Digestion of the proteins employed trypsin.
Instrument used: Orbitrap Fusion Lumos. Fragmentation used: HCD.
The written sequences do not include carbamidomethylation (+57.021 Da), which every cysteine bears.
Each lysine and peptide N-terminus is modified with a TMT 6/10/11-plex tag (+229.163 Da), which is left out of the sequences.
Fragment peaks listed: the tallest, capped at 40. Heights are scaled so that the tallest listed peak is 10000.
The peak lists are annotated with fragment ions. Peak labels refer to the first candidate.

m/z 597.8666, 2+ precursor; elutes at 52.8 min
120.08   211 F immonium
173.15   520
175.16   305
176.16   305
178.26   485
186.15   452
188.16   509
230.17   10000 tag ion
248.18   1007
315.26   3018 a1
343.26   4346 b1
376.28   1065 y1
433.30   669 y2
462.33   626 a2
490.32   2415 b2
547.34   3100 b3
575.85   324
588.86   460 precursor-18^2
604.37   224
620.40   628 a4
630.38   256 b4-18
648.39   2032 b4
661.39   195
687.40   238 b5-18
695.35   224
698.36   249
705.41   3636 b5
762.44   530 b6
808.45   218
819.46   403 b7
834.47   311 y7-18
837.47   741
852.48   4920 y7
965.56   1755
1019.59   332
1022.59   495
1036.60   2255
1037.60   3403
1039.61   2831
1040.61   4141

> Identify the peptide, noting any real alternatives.
LFGTGGGK
Conf.: confident, 99%

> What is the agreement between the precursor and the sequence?
Error +1.0 ppm vs. calculated m/z 597.8660.

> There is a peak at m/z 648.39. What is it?
mz=648.39; ion=b4; description=the first 4 residues (LFGT), charge 1+

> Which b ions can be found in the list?
b1, b2, b3, b4, b5, b6 and b7.